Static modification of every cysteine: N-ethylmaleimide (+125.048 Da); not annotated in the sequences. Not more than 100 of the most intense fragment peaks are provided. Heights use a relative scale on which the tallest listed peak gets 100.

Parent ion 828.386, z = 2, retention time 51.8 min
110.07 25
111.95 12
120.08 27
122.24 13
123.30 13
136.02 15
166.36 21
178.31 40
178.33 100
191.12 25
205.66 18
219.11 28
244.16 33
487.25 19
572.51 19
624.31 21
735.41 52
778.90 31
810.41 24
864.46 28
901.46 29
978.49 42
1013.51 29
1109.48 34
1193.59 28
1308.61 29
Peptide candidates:
  FAEDSQNEFAQTLR [0.90]
Mods: none; Formula: C71H106N20O26; Calculated mass: 1654.7587 Da; Cleavages seen: 6 of 13; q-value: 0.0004; Neutral mass: 1654.757 Da; Residues whose order the peaks leave open: F1-A2, S5-Q6, F9-R14
Ions assigned: {"y6": 735.41, "y8": 978.49, "y11": 1308.61, "b2": 219.11, "y10": 1193.59, "y7": 864.46, "Imm-F": 120.08, "a2": 191.12}

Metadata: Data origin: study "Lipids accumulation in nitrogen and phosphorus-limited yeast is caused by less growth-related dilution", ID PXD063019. The study's record names Yarrowia lipolytica and Rhodotorula toruloides. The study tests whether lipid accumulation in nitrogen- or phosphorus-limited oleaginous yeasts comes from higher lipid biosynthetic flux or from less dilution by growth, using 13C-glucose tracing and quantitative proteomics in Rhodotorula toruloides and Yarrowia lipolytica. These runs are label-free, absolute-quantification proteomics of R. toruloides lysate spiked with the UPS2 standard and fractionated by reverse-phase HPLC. Sample details: strain: IFO0880; material: cells; method: label-free data-dependent acquisition, Orbitrap Fusion Lumos. Protein cleavage by trypsin. Acquired with HCD fragmentation.